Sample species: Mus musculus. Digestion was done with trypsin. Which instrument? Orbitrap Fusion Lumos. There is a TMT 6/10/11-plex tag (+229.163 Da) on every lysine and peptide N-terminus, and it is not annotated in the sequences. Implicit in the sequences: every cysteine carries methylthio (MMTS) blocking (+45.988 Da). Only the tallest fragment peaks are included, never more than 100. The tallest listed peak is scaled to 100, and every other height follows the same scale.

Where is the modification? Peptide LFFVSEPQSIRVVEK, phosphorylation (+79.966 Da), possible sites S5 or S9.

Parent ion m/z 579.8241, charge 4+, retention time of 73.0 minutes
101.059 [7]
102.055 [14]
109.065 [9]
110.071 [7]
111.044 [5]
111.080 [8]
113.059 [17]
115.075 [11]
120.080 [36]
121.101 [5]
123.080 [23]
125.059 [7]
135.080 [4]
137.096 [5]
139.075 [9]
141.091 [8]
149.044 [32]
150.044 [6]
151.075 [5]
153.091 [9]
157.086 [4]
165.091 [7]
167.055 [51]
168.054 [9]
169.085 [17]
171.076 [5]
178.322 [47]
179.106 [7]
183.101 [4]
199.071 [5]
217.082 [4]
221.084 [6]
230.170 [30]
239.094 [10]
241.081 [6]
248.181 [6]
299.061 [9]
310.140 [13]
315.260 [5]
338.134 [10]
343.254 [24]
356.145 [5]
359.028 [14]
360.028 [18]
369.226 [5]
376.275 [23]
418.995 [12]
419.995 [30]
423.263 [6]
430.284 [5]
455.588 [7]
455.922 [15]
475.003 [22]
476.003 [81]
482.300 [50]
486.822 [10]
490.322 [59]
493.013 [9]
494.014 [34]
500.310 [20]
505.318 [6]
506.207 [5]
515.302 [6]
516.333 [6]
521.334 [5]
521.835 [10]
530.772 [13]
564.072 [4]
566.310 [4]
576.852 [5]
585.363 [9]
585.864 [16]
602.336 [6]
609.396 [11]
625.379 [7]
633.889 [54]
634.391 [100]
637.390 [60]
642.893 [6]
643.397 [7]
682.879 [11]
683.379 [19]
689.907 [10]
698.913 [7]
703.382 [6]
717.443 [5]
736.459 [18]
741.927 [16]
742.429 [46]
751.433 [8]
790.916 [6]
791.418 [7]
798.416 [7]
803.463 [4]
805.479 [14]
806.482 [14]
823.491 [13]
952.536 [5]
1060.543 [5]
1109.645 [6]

LFFVSEPQS[Phospho]IRVVEK, modified at S9. The ion evidence from y9+++ at 455.588, y9++ at 682.879 and b5 at 823.491 matches a modified S9 and not a modification on S5.

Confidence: confident
Explained peaks:
| m/z | ion |
|---|---|
| 102.055 | immonium E |
| 120.080 | immonium F |
| 230.170 | whole tag |
| 315.260 | a1 |
| 343.254 | b1 |
| 376.275 | y1 |
| 430.284 | y5++ |
| 455.588 | y9+++ |
| 486.822 | y6++ |
| 490.322 | b2 |
| 505.318 | y2 |
| 521.334 | y7-H3PO4++ |
| 585.363 | y8-H3PO4++ |
| 609.396 | a3 |
| 633.889 | y9-H3PO4++ |
| 637.390 | b3 |
| 682.879 | y9++ |
| 736.459 | b4 |
| 741.927 | y11-H3PO4++ |
| 790.916 | y11++ |
| 791.418 | y11++ M+1 |
| 798.416 | b11-H2O++ |
| 805.479 | b5-H2O |
| 806.482 | b5-H2O M+1 |
| 823.491 | b5 |
| 952.536 | b6 |